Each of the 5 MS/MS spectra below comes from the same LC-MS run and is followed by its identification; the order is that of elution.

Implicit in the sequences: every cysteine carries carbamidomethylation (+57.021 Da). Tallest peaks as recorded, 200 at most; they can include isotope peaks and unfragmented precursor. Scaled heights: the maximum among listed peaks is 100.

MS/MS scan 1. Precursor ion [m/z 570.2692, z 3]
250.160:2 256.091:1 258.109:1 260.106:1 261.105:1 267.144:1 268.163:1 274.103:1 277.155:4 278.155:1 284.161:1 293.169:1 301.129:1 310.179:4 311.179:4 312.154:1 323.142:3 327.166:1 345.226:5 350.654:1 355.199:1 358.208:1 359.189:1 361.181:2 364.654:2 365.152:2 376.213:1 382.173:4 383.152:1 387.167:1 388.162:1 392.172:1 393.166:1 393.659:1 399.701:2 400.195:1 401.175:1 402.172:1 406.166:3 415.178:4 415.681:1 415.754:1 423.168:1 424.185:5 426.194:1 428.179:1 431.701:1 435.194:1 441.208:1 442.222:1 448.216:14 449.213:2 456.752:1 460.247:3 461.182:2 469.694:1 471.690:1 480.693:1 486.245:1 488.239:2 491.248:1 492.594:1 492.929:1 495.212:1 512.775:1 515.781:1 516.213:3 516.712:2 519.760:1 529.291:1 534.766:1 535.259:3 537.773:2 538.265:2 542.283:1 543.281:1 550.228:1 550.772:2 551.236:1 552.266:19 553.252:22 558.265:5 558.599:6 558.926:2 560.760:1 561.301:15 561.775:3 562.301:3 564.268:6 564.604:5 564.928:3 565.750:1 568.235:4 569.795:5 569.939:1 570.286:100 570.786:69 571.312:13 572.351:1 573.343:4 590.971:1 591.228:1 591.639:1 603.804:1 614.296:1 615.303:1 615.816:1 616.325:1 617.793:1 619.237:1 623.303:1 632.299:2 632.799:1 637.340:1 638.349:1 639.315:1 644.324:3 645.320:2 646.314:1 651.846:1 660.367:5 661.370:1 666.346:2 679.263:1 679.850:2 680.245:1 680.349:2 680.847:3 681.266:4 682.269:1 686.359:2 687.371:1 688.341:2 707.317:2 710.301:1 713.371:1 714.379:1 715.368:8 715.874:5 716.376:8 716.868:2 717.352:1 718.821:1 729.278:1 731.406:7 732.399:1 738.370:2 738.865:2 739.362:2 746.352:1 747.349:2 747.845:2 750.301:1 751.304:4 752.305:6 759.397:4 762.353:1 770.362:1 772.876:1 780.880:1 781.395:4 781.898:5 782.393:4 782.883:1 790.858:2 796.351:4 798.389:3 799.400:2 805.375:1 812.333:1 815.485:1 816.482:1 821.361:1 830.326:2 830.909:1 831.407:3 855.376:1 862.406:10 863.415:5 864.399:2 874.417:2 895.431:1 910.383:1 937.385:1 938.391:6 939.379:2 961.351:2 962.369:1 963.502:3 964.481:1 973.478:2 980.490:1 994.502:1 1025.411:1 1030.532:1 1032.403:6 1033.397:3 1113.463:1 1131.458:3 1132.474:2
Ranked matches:
1. QSTEYHTMAVISEGR, 99%
Protein match: Uncharacterized protein (MXAN_1365, Q1DCK1) | Protein positions: 877-891 | Precursor neutral mass: 1707.786 Da
Peak identities: y5 (561.301), y4 (448.216), y7 (731.406), prec-H2O+++ (564.268), b9-NH3 (1032.403), b7++ (424.185), y6 (660.367), prec-H2O+++ 13C (564.604), b7-H2O++ (415.178), y5 13C (562.301), y9 (963.502), b10-NH3 (1131.458), b9-NH3 13C (1033.397), b9-H2O++ (516.213), y3 (361.181), y10++ (550.772), b7-NH3 (830.326), y13++ 13C (747.845), y13++ (747.349), b9-H2O++ 13C (516.712), b6-NH3++ (365.152), y11++ (632.299), b6-H2O++ (364.654), y14++ (790.858), b7-H2O++ 13C (415.681), b4-H2O (428.179), b8-H2O++ (480.693), y6 13C (661.370), b10-H2O++ (565.750), y11-H2O++ (623.303), y11++ 13C (632.799), SEG internal (274.103), b6-NH3 (729.278), SEG-H2O internal (256.091)

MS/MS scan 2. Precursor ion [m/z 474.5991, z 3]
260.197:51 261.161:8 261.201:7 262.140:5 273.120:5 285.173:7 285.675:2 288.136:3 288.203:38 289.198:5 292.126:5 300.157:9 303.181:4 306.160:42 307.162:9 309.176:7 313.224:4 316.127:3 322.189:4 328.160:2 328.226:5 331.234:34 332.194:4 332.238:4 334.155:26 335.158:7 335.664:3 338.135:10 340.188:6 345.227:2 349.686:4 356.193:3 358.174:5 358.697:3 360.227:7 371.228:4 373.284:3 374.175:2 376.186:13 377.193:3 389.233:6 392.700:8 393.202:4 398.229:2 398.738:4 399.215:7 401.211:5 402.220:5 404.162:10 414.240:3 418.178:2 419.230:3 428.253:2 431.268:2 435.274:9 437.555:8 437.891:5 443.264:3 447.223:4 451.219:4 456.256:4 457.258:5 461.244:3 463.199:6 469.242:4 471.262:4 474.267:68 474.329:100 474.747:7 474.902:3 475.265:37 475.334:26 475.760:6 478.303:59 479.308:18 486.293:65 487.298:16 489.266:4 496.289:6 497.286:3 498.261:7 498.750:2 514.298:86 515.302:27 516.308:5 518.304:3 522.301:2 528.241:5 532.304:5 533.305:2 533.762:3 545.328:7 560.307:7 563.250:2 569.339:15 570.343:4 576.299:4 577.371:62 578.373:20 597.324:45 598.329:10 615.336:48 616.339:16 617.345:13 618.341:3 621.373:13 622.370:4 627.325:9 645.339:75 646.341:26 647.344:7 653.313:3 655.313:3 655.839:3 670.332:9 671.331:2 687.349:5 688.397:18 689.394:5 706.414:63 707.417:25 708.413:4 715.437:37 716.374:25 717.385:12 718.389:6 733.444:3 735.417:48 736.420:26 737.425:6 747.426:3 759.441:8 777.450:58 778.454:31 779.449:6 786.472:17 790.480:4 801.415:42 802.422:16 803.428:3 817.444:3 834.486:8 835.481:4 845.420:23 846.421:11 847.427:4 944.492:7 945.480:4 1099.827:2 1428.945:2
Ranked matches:
1. KLASGGMAEVFLAK, 98%
Precursor neutral mass: 1420.775 Da
Peak identities: b6 (514.298), b7 (645.339), y6 (706.414), y5 (577.371), y4 (478.303), y7 (777.450), y3 (331.234), y7 13C (778.454), b6 13C (515.302), b7 13C (646.341), b8 (716.374), y6 13C (707.417), b9 (845.420), y5 13C (578.373), y6-H2O (688.397), y4 13C (479.308), a7 (617.345), EVF internal (376.186), b9 13C (846.421), AEV internal (300.157), b7-H2O (627.325), FL internal (261.161), y7-H2O (759.441), VFL internal (360.227), b10 (944.492), b7 13C2 (647.344), b6-H2O (496.289), y7++ (389.233), y6-H2O 13C (689.394), ASGG internal (273.120), EVF-H2O internal (358.174), b6 13C2 (516.308), AEVF internal (447.223), y3 13C (332.238), b9 13C2 (847.427), b3 (313.224), b8-H2O++ (349.686), EVF internal 13C (377.193), VFLA internal (431.268)
Likely interfering peptide: FWEPELK (2+), giving y2 (260.197), b2 (334.155), b3 (463.199), y4 (486.293), y5 (615.336), y6 (801.415)

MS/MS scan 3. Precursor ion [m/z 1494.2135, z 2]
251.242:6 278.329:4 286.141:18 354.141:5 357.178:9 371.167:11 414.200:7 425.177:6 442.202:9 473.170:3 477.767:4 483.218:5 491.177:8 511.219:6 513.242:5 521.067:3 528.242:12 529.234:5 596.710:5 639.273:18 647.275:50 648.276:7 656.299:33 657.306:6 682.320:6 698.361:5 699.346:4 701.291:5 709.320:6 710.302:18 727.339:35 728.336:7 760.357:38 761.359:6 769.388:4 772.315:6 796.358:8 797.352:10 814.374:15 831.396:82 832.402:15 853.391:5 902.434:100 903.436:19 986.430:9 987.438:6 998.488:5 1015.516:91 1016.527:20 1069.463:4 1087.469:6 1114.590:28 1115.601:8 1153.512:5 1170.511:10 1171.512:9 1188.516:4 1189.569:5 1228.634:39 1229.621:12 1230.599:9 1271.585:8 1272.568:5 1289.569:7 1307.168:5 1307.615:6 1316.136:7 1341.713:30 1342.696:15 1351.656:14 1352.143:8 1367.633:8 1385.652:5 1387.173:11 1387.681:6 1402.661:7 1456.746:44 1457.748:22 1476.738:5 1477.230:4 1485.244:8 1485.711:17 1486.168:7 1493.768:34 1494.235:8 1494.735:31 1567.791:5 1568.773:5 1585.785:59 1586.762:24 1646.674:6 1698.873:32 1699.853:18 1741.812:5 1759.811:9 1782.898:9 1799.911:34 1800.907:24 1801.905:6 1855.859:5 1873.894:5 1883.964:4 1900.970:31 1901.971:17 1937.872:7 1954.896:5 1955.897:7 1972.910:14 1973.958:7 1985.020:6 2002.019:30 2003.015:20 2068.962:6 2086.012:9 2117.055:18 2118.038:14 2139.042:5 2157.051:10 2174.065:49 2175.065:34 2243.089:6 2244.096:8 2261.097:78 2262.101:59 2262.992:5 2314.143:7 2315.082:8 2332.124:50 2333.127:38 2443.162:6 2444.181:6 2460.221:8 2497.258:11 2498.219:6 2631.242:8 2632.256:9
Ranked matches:
1. DVAAGNQASGDTTTLEDLNVLAALRQNDD, 99%
Protein match: Acetyl-coenzyme A synthetase (acsA, Q1D984) | Protein positions: 630-658 | Precursor neutral mass: 2986.412 Da
Peak identities: y8 (902.434), y9 (1015.516), y7 (831.396), y21 (2261.097), y14 (1585.785), y21 13C (2262.101), y5 (647.275), y22 (2332.124), y20 (2174.065), y13 (1456.746), y11 (1228.634), y6 (760.357), y22 13C (2333.127), b8 (727.339), y20 13C (2175.065), y16 (1799.911), b7 (656.299), y15 (1698.873), y17 (1900.970), y18 (2002.019), y12 (1341.713), y10 (1114.590), y16 13C (1800.907), y13 13C (1457.748), y9 13C (1016.527), y18 13C (2003.015), y8 13C (903.436), y19 (2117.055), b3 (286.141), b7-NH3 (639.273), prec-NH3++ (1485.711), y17 13C (1901.971), b9 (814.374), y7 13C (832.402), b20 (1972.910), y26++ (1351.656), b6 (528.242), AGNQ internal (371.167), y27++ (1387.173), b25 (2497.258), b22 (2157.051), b9-NH3 (797.352), b13-H2O (1170.511), b18 (1759.811), b13-H2O 13C (1171.512), b4 (357.178), b11 (986.430), y16-NH3 (1782.898), y23++ (1230.599), y25 13C (2632.256), b21 (2086.012), y4 (491.177), y10 13C (1115.601), b9-H2O (796.358), y23 (2460.221), y25 (2631.242), y22-NH3 (2315.082), y21-H2O 13C (2244.096), b15 (1402.661), y5 13C (648.276), b5 (414.200), b20-NH3 (1955.897), y25++ (1316.136), b8 13C (728.336), y22-H2O (2314.143), b14 (1289.569), y6 13C (761.359), b11 13C (987.438), b7 13C (657.306), y25-NH3++ (1307.615), b12 (1087.469), y23-NH3 13C (2444.181), y16 13C2 (1801.905), b21-NH3 (2068.962), y21-H2O (2243.089), y27++ 13C (1387.681), y23-NH3 (2443.162), b6-NH3 (511.219), b8-H2O (709.320), b18-H2O (1741.812), y14-H2O (1567.791), b19-H2O (1855.859), y9-NH3 (998.488), b10-H2O (853.391), b22-H2O (2139.042), y14-NH3 (1568.773), b20-H2O (1954.896), b13 (1188.516), y17-NH3 (1883.964), a8 (699.346), b12-H2O (1069.463), y4-H2O (473.170)

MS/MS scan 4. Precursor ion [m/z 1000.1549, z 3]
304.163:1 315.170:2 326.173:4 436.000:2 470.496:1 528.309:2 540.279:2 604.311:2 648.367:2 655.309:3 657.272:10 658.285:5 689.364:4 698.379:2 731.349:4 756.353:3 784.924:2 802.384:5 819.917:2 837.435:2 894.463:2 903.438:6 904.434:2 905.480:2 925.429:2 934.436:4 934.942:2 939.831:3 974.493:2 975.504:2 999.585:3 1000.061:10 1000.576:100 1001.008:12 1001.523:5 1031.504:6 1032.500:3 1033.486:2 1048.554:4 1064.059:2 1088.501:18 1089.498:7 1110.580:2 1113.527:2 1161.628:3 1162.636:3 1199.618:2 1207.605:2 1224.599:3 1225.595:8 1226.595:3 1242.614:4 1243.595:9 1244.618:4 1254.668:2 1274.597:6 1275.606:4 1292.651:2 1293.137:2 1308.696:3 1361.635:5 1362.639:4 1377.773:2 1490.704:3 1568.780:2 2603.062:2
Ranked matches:
1. VAPATAHLASELFSLESWGGATFDTTYR, 90%
Protein match: Pyruvate carboxylase (pyc, Q1D5L2) | Protein positions: 566-593 | Precursor neutral mass: 2997.443 Da
Peak identities: y10 (1088.501), y10 13C (1089.498), y9 (1031.504), y7 (903.438), y11 (1274.597), y12 (1361.635), y6 (802.384), y12 13C (1362.639), b14-H2O++ (689.364), y11 13C (1275.606), b11 (1048.554), y22++ (1244.618), y9 13C (1032.500), b12 (1161.628), b13 (1308.696), b12 13C (1162.636), y5 (655.309), b14++ (698.379), y4 (540.279), b19-H2O++ (975.504), y7 13C (904.434)

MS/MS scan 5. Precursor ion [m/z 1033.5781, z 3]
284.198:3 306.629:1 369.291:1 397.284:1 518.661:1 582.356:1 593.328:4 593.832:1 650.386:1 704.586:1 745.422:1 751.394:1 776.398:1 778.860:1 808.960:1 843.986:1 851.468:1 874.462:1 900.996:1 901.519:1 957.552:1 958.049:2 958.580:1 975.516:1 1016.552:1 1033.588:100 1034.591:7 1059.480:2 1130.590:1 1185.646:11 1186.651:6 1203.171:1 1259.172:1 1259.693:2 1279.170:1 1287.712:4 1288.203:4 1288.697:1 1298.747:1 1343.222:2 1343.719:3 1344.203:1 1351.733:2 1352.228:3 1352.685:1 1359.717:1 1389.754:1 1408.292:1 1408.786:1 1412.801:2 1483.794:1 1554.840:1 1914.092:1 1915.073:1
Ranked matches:
1. VALLQGLDASVVHQLAANLPLTEGAETLVR, 90%
Protein match: Phosphoserine phosphatase (serB, Q1DDC4) | Protein positions: 231-260 | Precursor neutral mass: 3097.712 Da
Peak identities: prec+++ (1033.588), y11 (1185.646), y11 13C (1186.651), y25++ (1287.712), y25++ 13C (1288.203), y11++ (593.328), b3 (284.198), y26-NH3++ 13C (1343.719), y26++ 13C (1352.228), y26++ (1351.733), y26-NH3++ (1343.222), b19++ 13C (958.049), y13 (1412.801), y25-NH3++ (1279.170), b19++ (957.552), y25++ 13C2 (1288.697), y7 (745.422), y27++ 13C (1408.786), y19++ (1016.552), y12 (1298.747), y11++ 13C (593.832), y9 (975.516), b19 (1914.092), b4 (397.284), b18++ (900.996), y15 (1554.840), y27++ (1408.292), y8 (874.462), y24++ (1259.172), a4 (369.291), b17++ (843.986), y14 (1483.794), b6 (582.356)

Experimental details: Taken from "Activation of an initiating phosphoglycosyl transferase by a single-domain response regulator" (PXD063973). Sample origin: Myxococcus xanthus DK 1622. Sample details: strain: DK1622 background; material: cells. enzyme=trypsin. The measurements used Orbitrap Exploris 480 as the mass spectrometer and HCD for fragmentation.